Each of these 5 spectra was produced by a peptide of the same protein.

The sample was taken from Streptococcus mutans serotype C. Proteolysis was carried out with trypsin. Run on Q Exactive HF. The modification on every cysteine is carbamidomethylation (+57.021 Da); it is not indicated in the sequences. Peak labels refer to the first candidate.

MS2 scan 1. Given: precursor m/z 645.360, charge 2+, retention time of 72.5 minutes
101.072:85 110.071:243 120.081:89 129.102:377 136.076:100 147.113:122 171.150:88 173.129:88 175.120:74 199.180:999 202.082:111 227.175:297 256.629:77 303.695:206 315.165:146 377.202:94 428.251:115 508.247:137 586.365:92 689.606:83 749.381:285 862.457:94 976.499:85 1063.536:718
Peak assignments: y1 +K at 147.113; y3 +TE at 377.202; y4 +M at 508.247; y6 +LQ at 749.381; y7 +L at 862.457; y8 +N at 976.499; y9 +S at 1063.536; b2 +II at 227.175; b4 +SN at 428.251; y1-H2O at 129.102; a2 at 199.180; int(SN) at 202.082; int(ISN) at 315.165; immonium Q at 101.072
Proposed peptide: IISNLLQMTEK - confident, 99%

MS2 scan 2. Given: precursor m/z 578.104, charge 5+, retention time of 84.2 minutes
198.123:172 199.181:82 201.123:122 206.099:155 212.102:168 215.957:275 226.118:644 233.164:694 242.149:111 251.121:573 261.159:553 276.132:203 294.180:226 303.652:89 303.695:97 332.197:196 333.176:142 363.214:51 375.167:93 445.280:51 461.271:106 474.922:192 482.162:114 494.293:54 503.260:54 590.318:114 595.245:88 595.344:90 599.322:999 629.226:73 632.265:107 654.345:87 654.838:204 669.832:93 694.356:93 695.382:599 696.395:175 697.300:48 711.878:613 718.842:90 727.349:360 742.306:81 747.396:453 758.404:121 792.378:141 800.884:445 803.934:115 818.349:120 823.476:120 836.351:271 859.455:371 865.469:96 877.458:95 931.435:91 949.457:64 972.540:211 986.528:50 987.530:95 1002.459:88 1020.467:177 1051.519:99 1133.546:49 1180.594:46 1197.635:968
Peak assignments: y3 +GEK at 333.176; y4 +K at 461.271; y6 +PH at 695.382; y7 +K at 823.476; y8 +Y at 986.528; y10 +PN at 1197.635; y10 2+ at 599.322; y12 2+ +PQ at 711.878; y12 3+ at 474.922; y13 2+ +A at 747.396; y14 2+ +L at 803.934; y15 2+ +F at 877.458; b2 +FQ at 276.132; b7 at 836.351; b8 +L at 949.457; b9 +A at 1020.467; b10 +I at 1133.546; y10-NH3 at 1180.594; y10-H2O 2+ at 590.318; y11-H2O 2+ at 654.345; y11-NH3 2+ at 654.838; b7-H2O at 818.349; b8-H2O at 931.435; b9-H2O at 1002.459; int(PQ-CO) at 198.123; int(PN) at 212.102; int(PQ) at 226.118; int(IF-CO) at 233.164; int(GLA) at 242.149; int(IF) at 261.159; int(AIF) at 332.197; int(KPH) at 363.214; int(PNY) at 375.167; int(LAIF) at 445.280; int(PNYK) at 503.260
Proposed peptide: FQSEWTGLAIFLAPQPNYKPHKGEK - confident, 99%
Probably mixed in: MFDDNHLTYTSLFK (3+, m/z 577.94): y2 at 294.180; y4 at 494.293; y5 at 595.344; y6 at 758.404; y7 at 859.455; y8 at 972.540

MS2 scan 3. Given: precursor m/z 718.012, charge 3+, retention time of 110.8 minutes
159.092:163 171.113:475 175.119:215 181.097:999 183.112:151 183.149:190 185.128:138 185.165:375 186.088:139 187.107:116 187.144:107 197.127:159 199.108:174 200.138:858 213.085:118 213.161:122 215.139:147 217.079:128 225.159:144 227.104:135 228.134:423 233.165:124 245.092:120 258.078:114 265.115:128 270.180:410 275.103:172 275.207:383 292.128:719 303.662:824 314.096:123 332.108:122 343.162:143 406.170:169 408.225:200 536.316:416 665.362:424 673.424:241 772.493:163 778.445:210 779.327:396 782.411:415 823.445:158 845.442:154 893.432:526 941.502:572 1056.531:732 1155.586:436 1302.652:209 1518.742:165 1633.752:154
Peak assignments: y3 +NFK at 408.225; y4 +K at 536.316; y5 +E at 665.362; y6 +L at 778.445; y7 +Y at 941.502; y8 +D at 1056.531; y9 +V at 1155.586; y10 +F at 1302.652; y12 +SE at 1518.742; y13 +D at 1633.752; b2 +YQ at 292.128; b3 +N at 406.170; b2-NH3 at 275.103; int(DSE-H2O) at 314.096; int(DSE) at 332.108; int(NID) at 343.162
Proposed peptide: YQNIDSEFVDYLEKNFK - confident, 99%

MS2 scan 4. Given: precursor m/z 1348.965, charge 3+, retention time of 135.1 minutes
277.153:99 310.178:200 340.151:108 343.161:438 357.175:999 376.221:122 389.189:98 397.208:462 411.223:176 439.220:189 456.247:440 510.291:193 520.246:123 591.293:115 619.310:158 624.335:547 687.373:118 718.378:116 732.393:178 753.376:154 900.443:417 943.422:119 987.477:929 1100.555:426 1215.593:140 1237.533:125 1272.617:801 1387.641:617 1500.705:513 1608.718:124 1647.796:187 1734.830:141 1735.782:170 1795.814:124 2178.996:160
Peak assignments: y2 +YK at 310.178; y3 +S at 397.208; y4 +L at 510.291; y5 +N at 624.335; y6 +E at 753.376; y7 +F at 900.443; y8 +S at 987.477; y9 +I at 1100.555; y10 +D at 1215.593; y11 +G at 1272.617; y12 +D at 1387.641; y13 +L at 1500.705; y14 +F at 1647.796; y15 +S at 1734.830; b3 +LNE at 357.175; b4 +V at 456.247; b5 +Y at 619.310; b6 +L at 732.393; b3-NH3 at 340.151; b4-NH3 at 439.220; b15-NH3 at 1735.782; b19-H2O at 2178.996; int(YL) at 277.153; int(NEV) at 343.161; int(VYL) at 376.221
Proposed peptide: LNEVYLVESEFEKDGDLSENSFLDGDISFENLSYK - confident, 99%

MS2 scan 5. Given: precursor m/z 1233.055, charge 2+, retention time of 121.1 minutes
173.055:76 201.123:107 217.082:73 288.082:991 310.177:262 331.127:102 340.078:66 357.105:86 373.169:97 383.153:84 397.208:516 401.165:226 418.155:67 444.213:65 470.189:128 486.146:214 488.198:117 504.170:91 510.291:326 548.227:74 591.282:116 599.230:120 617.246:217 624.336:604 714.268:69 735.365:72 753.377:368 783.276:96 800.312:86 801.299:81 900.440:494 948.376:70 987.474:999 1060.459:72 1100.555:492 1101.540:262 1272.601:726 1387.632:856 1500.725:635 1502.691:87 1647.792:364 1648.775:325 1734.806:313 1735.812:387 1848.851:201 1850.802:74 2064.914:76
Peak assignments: y2 +YK at 310.177; y3 +S at 397.208; y4 +L at 510.291; y5 +N at 624.336; y6 +E at 753.377; y7 +F at 900.440; y8 +S at 987.474; y9 +I at 1100.555; y11 +GD at 1272.601; y12 +D at 1387.632; y13 +L at 1500.725; y14 +F at 1647.792; y15 +S at 1734.806; y16 +N at 1848.851; y18 +SE at 2064.914; b2 +DG at 173.055; b3 +D at 288.082; b4 +L at 401.165; b5 +S at 488.198; b6 +E at 617.246; y6-H2O at 735.365; b4-H2O at 383.153; b5-H2O at 470.189; b6-H2O at 599.230; b7-NH3 at 714.268; b8-H2O at 800.312; b8-NH3 at 801.299; b9-NH3 at 948.376; b10-H2O at 1060.459; a4 at 373.169; int(LS) at 201.123; int(SE) at 217.082; int(SENS) at 418.155; y15 isotope at 1735.812
Proposed peptide: DGDLSENSFLDGDISFENLSYK - confident, 99%

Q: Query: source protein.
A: Peptide cleavage/export ABC transporter (IGS65_006450, A0AAX1K0V4).

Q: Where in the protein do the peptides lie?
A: FQSEWTGLAIFLAPQPNYKPHKGEK (171-195), YQNIDSEFVDYLEKNFK (411-427), LNEVYLVESEFEKDGDLSENSFLDGDISFENLSYK (502-536), DGDLSENSFLDGDISFENLSYK (515-536), IISNLLQMTEK (703-713).

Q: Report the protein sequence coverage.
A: 88/760 residues (12%).